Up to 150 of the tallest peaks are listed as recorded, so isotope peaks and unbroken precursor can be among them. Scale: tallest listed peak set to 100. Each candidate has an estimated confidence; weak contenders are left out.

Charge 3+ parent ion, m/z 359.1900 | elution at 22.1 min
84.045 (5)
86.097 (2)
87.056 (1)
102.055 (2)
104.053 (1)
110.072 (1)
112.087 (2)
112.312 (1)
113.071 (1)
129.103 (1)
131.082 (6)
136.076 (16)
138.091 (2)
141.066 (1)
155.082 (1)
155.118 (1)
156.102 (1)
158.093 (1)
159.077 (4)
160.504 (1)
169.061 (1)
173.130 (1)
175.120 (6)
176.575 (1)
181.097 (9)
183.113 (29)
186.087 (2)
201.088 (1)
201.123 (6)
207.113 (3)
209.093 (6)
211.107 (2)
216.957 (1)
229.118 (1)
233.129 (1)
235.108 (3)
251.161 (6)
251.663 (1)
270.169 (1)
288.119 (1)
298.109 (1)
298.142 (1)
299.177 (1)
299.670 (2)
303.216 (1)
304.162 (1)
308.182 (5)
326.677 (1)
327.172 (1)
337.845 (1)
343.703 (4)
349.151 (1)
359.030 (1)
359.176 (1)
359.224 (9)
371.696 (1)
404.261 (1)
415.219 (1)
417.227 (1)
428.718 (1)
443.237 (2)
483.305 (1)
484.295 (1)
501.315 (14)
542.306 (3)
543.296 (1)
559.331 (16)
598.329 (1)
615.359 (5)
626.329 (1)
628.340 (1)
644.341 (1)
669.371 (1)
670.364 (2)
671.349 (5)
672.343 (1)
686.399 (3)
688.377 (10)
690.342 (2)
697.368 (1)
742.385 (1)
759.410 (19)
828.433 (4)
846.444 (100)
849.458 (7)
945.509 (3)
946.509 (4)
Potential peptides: {"EPYANPTKR": "99%"}
Modifications: none | Molecular formula: C47H74N14O15 | Mass error: +2.2 ppm | Bonds covered: 8 of 8 | Protein: Heterogeneous nuclear ribonucleoprotein M (HNRNPM, P52272) | Residues: 62-70 | Protein's organism: Homo sapiens | Measured neutral mass: 1074.548 Da | Order not fixed by the main ion series: none
Ion assignments:
  136.076 imm(Y)
  501.315 y4
  849.458 y7
  175.120 y1
  209.093 b2-H2O
  251.161 y4++
  84.045 imm(E-H2O)
  615.359 y5
  308.182 y5++
  946.509 y8
  343.703 y6++
  686.399 y6
  102.055 a1
  112.087 imm(R-NH3)
  299.670 y5-NH3++
  598.329 y5-NH3
  87.056 imm(N)
  404.261 y3
  669.371 y6-NH3
  303.216 y2
  158.093 y1-NH3
  483.305 y4-H2O
  299.177 y5-H2O++
  349.151 internal YAN
  251.663 y4++ isotope

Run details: Species of origin: Homo sapiens. Conditions of this sample: extract: MHC class I immunoprecipitated peptides. No protease digestion was performed before the peptides were measured. Analysis was carried out on orbitrap.